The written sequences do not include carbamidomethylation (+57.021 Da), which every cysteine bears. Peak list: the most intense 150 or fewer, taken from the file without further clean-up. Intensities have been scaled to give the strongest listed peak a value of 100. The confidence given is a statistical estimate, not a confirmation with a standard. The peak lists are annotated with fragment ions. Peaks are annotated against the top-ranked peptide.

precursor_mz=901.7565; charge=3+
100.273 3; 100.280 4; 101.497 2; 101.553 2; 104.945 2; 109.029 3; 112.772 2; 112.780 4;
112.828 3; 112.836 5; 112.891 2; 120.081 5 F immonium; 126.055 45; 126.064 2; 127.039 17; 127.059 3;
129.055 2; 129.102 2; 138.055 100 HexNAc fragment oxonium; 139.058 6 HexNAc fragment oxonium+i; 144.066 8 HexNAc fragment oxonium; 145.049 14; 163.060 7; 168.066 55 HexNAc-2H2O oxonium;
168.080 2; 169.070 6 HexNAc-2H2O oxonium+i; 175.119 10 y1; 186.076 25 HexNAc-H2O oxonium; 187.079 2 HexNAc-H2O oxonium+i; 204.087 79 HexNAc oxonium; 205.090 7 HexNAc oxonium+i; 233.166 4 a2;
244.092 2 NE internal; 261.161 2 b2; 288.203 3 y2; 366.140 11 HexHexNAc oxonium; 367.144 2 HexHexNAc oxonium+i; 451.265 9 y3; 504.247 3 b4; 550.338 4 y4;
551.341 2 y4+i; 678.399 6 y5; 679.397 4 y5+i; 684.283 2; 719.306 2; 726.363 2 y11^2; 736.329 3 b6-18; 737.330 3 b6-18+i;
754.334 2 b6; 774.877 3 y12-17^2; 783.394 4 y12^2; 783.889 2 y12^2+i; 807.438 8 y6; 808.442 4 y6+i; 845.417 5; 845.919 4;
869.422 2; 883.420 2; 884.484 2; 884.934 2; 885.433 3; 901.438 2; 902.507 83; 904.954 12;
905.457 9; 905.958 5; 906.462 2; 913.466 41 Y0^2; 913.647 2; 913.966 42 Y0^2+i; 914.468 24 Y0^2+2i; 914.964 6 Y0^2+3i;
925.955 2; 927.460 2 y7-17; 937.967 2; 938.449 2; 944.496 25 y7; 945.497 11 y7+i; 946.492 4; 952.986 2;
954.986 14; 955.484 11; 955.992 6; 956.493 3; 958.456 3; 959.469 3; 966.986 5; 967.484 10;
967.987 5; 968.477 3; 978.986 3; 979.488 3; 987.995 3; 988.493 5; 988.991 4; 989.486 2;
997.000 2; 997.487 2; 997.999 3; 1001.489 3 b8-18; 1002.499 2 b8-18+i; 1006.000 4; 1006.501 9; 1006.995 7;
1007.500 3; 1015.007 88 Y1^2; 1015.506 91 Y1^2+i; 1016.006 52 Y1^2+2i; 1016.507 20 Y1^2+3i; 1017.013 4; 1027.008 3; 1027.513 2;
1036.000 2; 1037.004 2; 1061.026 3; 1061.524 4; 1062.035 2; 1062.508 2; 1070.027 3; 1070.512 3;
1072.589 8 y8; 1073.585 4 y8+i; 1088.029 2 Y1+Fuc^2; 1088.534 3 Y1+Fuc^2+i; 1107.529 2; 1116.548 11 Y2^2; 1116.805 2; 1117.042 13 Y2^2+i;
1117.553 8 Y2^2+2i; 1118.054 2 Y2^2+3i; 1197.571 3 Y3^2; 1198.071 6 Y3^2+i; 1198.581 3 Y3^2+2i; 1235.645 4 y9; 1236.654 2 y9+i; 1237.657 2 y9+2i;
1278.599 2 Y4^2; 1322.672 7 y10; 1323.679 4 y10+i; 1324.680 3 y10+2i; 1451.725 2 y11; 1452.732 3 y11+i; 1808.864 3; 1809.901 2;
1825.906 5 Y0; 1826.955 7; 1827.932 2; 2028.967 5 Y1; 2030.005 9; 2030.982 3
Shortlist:
- FLN(HexNAc2Hex2Fuc1)ESYKHEQVYIR isolated at M+1	fairly high
Modified residues: an N-glycan of composition HexNAc2Hex2Fuc1 on N3; Formula: C118H180N24O48; Calculated mass: 2701.2382 Da; Share of listed intensity explained: 67%; Backbone bonds with an ion: 12 of 13; Organism: Homo sapiens; Order not fixed by the main ion series: F1-L2

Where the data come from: Sample species: Homo sapiens. Sample details: strain: VCaP; material: prostate cancer cell line. Digestion protease: trypsin. The peptide ions were fragmented by HCD; the mass spectrometer was Q Exactive Plus.